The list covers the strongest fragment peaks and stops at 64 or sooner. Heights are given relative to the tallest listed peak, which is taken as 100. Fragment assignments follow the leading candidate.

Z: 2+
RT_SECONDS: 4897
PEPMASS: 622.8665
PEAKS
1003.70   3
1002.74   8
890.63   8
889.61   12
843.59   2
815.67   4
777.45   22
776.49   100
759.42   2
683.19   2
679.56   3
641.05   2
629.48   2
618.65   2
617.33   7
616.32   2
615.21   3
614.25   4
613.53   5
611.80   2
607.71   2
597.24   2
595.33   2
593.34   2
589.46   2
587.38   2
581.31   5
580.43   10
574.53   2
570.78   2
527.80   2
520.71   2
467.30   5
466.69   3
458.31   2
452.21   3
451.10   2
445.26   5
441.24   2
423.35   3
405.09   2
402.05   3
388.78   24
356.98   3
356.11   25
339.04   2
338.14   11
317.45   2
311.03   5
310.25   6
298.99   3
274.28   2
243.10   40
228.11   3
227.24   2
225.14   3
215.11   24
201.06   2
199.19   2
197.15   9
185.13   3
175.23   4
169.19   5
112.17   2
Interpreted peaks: y1 175.23, y3 467.30, y4 580.43, y5 679.56, y6 776.49, y6²⁺ 388.78, y7 889.61, y8 1002.74, b2 243.10, b3 356.11, y6-NH3 759.42, b2-H2O 225.14, b3-H2O 338.14, a2 215.11, b3 13C 356.98, y4 13C 581.31, y6 13C 777.45, y7 13C 890.63, y8 13C 1003.70
First choice: ELLLPVIYER (firm)
Mods: none; Elemental formula: C59H97N13O16; Calculated monoisotopic mass: 1243.7176 Da; Intensity explained: 71%; Backbone bonds with an ion: 7 of 9; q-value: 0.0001; Neutral mass: 1243.718 Da; Residues whose order the peaks leave open: E1-L2, Y8-E9

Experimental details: Derived from Methylorubrum extorquens PA1. Sample conditions: strain: PA1; material: bacterial cells; setting: in planta (Arabidopsis thaliana phyllosphere). Digestion enzyme: trypsin. Instrument: Orbitrap Fusion; fragmentation: HCD. Fragment masses are of low resolution, good to about 0.5 m/z.